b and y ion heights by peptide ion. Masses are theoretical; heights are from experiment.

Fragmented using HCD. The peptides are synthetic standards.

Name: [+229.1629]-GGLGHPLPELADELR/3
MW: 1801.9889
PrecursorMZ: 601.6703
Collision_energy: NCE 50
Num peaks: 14
175.119 23 y1
287.192 6 b1
288.203 19 y2
326.192 4 b5++
344.213 29 b2
417.246 14 y3
457.297 41 b3
514.319 100 b4
532.273 2 y4
603.310 3 y5
651.378 11 b5
716.394 6 y6
845.436 3 y7
942.489 6 y8

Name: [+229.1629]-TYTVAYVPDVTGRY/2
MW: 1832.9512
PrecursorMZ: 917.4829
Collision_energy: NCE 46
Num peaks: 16
182.081 6 y1
331.218 91 b1
338.182 7 y2
395.204 21 y3
494.281 48 b2
496.251 7 y4
595.329 100 b3
694.397 40 b4
710.347 2 y6
765.434 47 b5
807.400 7 y7
906.468 4 y8
928.498 9 b6
1027.566 1 b7
1069.531 1 y9
1140.568 2 y10

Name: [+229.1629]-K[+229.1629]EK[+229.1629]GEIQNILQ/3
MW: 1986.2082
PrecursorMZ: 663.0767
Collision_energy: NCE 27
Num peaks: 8
147.076 76 y1
260.160 65 y2
630.400 8 b5++
686.942 11 b6++
750.971 16 b7++
807.993 57 b8++
864.535 100 b9++
921.077 84 b10++

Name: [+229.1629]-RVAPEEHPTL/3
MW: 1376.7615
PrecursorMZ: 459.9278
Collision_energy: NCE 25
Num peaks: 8
233.150 4 y2
330.202 27 y3
391.740 2 b5++
456.261 20 b6++
524.790 100 b7++
623.841 1 b9++
822.399 1 y7
911.515 6 b6

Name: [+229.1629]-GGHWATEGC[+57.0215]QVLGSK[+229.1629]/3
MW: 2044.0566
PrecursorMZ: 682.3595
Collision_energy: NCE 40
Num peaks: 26
241.140 7 b3++
287.192 3 b1
334.179 32 b4++
344.213 12 b2
369.698 38 b5++
376.276 52 y1
420.222 13 b6++
463.308 19 y2
481.272 100 b3
484.743 12 b7++
513.254 16 b8++
520.329 80 y3
593.269 5 b9++
633.413 60 y4
657.298 4 b10++
667.351 30 b4
732.482 15 y5
738.388 28 b5
839.436 7 b6
860.540 3 y6
968.479 6 b7
1020.571 1 y7
1025.500 6 b8
1077.592 2 y8
1185.531 2 b9
1206.635 2 y9

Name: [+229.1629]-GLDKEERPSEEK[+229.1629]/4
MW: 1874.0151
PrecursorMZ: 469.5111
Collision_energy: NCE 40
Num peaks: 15
287.192 19 b1
376.276 100 y1
400.276 15 b2
409.727 19 y5++
487.777 32 y6++
505.318 53 y2
515.303 23 b3
529.296 14 b7++
552.298 78 y7++
616.820 74 y8++
634.361 21 y3
680.867 8 y9++
721.393 34 y4
738.381 7 y10++
818.446 79 y5

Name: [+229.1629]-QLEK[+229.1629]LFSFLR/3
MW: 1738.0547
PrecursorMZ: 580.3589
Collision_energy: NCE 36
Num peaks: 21
120.081 33 imm(F)
175.119 100 y1
288.203 5 y2
358.229 38 b1
435.271 5 y3
471.313 10 b2
479.310 46 b4++
522.303 8 y4
535.852 44 b5++
570.361 21 y7++
600.355 18 b3
609.387 44 b6++
634.882 10 y8++
652.903 77 b7++
669.372 13 y5
691.424 33 y9++
726.437 56 b8++
782.456 26 y6
782.979 44 b9++
1268.756 3 y8
1381.840 3 y9

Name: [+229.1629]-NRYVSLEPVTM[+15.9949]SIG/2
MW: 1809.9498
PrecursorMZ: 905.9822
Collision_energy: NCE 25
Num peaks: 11
524.238 14 y5
644.367 29 b9++
694.890 29 b10++
720.360 43 y7
762.446 14 b4
768.408 43 b11++
811.924 100 b12++
868.466 100 b13++
962.562 14 b6
1091.605 57 b7
1287.726 29 b9

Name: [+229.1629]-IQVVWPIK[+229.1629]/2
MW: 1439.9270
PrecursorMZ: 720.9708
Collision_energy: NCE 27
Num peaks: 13
343.254 57 b1
376.276 42 y1
471.313 30 b2
489.360 3 y2
570.381 46 b3
586.413 100 y3
669.450 82 b4
772.492 65 y4
855.529 46 b5
871.560 26 y5
970.629 10 y6
1065.666 9 b7
1098.687 19 y7

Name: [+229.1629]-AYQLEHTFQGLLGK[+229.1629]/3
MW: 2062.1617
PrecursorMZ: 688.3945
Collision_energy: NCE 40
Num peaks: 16
301.207 18 b1
376.276 76 y1
433.297 70 y2
464.271 21 b2
486.261 35 b6++
496.311 7 y7++
536.785 13 b7++
546.381 57 y3
592.329 66 b3
659.465 9 y4
705.413 41 b4
716.487 38 y5
834.456 100 b5
844.545 14 y6
971.515 5 b6
991.614 14 y7

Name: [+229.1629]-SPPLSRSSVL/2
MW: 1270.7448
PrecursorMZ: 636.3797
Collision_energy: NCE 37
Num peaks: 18
132.102 3 y1
231.170 9 y2
317.202 100 b1
318.202 9 y3
414.255 3 b2
429.756 6 y8++
434.266 17 b6++
477.782 5 b7++
478.282 26 y9++
521.298 12 b8++
561.336 2 y5
570.832 16 b9++
624.392 23 b4
648.367 4 y6
711.424 7 b5
761.452 2 y7
858.504 14 y8
955.557 55 y9

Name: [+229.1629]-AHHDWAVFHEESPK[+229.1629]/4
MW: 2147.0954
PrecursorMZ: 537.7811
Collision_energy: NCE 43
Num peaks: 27
219.637 1 b2++
237.168 15 y2++
280.684 1 y3++
288.166 10 b3++
301.207 54 b1
345.680 80 b4++
376.276 51 y1
438.266 85 b2
438.719 44 b5++
444.226 1 b9+++
473.328 81 y2
474.238 100 b6++
478.256 6 y6++
523.772 26 b7++
551.790 1 y7++
560.361 23 y3
575.325 6 b3
597.306 3 b8++
689.403 17 y4
690.352 13 b4
818.446 17 y5
876.431 3 b5
947.469 5 b6
955.505 4 y6
1046.537 3 b7
1102.573 1 y7
1193.605 1 b8

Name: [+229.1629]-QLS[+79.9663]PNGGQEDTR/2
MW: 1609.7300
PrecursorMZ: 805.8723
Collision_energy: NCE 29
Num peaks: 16
175.119 10 y1
276.167 100 y2
358.229 23 b1
391.194 6 y3
471.313 14 b2
638.311 2 b3
705.316 4 y6
735.364 5 b4
762.338 8 y7
849.407 3 b5
906.428 2 b6
973.433 67 y9
1140.432 2 y10
1220.551 2 b9
1253.516 3 y11
1335.578 17 b10

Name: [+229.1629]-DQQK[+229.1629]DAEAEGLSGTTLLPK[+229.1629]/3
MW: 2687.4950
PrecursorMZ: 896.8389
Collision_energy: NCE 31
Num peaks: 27
345.197 9 b1
376.276 35 y1
473.328 100 y2
479.790 2 b4++
537.303 30 b5++
572.822 3 b6++
586.413 19 y3
637.343 15 b7++
672.862 14 b8++
699.497 8 y4
737.383 26 b9++
765.894 33 b10++
800.544 7 y5
822.436 28 b11++
865.952 17 b12++
894.462 9 b13++
944.986 12 b14++
958.613 7 y7
995.510 14 b15++
1045.646 9 y8
1052.052 16 b16++
1073.599 5 b5
1108.594 14 b17++
1172.660 4 y18++
1273.679 3 b7
1344.716 3 b8
1530.780 3 b10